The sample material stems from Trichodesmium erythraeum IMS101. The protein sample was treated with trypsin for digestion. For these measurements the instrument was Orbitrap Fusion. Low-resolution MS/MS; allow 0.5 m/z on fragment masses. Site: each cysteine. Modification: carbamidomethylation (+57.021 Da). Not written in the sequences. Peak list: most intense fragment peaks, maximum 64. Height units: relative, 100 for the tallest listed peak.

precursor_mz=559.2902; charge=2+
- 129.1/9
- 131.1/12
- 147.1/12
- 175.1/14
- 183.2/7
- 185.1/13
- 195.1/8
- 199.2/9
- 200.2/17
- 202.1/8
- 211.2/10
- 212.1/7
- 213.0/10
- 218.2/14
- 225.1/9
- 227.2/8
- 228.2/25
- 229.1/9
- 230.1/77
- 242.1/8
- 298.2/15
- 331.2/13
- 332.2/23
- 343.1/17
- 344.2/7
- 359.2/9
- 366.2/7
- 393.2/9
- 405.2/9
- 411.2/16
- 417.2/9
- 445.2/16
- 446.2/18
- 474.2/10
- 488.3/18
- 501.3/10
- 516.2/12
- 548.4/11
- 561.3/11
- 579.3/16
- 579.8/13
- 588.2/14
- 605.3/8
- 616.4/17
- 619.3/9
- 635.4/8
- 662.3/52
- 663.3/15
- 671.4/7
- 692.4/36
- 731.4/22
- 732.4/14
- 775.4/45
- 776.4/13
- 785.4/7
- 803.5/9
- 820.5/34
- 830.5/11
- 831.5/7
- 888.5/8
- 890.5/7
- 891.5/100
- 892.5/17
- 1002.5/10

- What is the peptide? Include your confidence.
  DNLITDDLAK (confidence 0.99)

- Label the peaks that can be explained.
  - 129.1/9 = y1-H2O
- 131.1/12 = unknown
- 147.1/12 = y1
- 175.1/14 = unknown
- 183.2/7 = unknown
- 185.1/13 = unknown
- 195.1/8 = unknown
- 199.2/9 = unknown
- 200.2/17 = y2-H2O
- 202.1/8 = a2
- 211.2/10 = unknown
- 212.1/7 = unknown
- 213.0/10 = b2-NH3
- 218.2/14 = y2
- 225.1/9 = unknown
- 227.2/8 = unknown
- 228.2/25 = unknown
- 229.1/9 = unknown
- 230.1/77 = b2
- 242.1/8 = unknown
- 298.2/15 = unknown
- 331.2/13 = y3
- 332.2/23 = unknown
- 343.1/17 = b3
- 344.2/7 = unknown
- 359.2/9 = unknown
- 366.2/7 = unknown
- 393.2/9 = unknown
- 405.2/9 = unknown
- 411.2/16 = unknown
- 417.2/9 = unknown
- 445.2/16 = unknown
- 446.2/18 = y4
- 474.2/10 = unknown
- 488.3/18 = unknown
- 501.3/10 = unknown
- 516.2/12 = unknown
- 548.4/11 = unknown
- 561.3/11 = y5
- 579.3/16 = unknown
- 579.8/13 = unknown
- 588.2/14 = unknown
- 605.3/8 = unknown
- 616.4/17 = unknown
- 619.3/9 = unknown
- 635.4/8 = unknown
- 662.3/52 = y6
- 663.3/15 = y6 13C
- 671.4/7 = unknown
- 692.4/36 = unknown
- 731.4/22 = unknown
- 732.4/14 = unknown
- 775.4/45 = y7
- 776.4/13 = y7 13C
- 785.4/7 = unknown
- 803.5/9 = unknown
- 820.5/34 = unknown
- 830.5/11 = unknown
- 831.5/7 = unknown
- 888.5/8 = y8
- 890.5/7 = unknown
- 891.5/100 = unknown
- 892.5/17 = unknown
- 1002.5/10 = y9

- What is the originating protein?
  von Willebrand factor, type A (Tery_2368, Q112I6), residues 46 to 55.

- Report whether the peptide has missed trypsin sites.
  No.